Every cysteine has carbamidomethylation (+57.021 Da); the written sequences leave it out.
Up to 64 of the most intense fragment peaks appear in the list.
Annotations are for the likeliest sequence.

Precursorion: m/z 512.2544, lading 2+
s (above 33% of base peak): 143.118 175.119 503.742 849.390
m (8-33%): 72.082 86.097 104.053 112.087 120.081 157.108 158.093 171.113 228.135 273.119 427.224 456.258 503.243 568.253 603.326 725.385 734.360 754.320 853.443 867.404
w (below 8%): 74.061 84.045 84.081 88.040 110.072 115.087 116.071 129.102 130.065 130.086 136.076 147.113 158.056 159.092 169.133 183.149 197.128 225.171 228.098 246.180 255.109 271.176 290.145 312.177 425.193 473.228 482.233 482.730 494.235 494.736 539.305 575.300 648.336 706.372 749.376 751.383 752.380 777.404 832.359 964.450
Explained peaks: y1 (175.119) | y2 (290.145) | y4 (568.253) | y6 (754.320) | y7 (867.404) | b4 (456.258) | b5 (603.326) | b6 (734.360) | b7 (849.390) | b7++ (425.193) | y1-H2O (157.108) | y1-NH3 (158.093) | y2-NH3 (273.119) | b7-NH3 (832.359) | a6 (706.372) | prec-H2O++ (503.243) | prec-NH3++ (503.742) | int. LG-CO (143.118) | int. LG (171.113) | E-H2O immonium (84.045) | L/I immonium (86.097) | D immonium (88.040) | M immonium (104.053) | R-NH3 immonium (112.087) | F immonium (120.081)
Best candidate: RLGEFMDR (99%)
Mods: none | Elemental formula: C43H70N14O13S | Calculated mass: 1022.4967 Da | Precursor error: -2.4 ppm | Intensity explained: 68%

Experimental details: Species sampled: Methylocystis hydrogenophila. Sample conditions: strain: SC2; material: cells. Proteins were digested with trypsin. The mass spectrometer used for acquisition was Q Exactive.